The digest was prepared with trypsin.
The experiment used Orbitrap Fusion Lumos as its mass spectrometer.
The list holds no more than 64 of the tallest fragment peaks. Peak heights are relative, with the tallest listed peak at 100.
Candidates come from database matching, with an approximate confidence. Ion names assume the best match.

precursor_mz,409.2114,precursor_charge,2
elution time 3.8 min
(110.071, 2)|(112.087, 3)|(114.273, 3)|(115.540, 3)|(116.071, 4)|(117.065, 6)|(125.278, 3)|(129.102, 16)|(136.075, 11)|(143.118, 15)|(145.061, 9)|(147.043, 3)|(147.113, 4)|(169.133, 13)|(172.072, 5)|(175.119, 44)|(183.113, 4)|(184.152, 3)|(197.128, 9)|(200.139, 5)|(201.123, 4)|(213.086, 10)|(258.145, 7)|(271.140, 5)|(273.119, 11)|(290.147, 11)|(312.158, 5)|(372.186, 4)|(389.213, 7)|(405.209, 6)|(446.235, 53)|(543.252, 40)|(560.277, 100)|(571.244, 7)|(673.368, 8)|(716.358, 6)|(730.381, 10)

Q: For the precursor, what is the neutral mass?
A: In daltons, 816.408, from (m/z − 1.00728) × 2.

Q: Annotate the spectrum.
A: 175.119 (y1); 290.147 (y2); 389.213 (y3); 446.235 (y4); 560.277 (y5); 673.368 (y6); 730.381 (y7); 145.061 (b2); 258.145 (b3); 372.186 (b4); 273.119 (y2-NH3); 543.252 (y5-NH3); 117.065 (a2); 172.072 (NG internal); 271.140 (NGV internal); 112.087 (imm. R-NH3)

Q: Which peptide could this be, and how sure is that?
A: SGLNGVDR
Estimated confidence: almost certain

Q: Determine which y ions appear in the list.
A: y1, y2, y3, y4, y5, y6 and y7.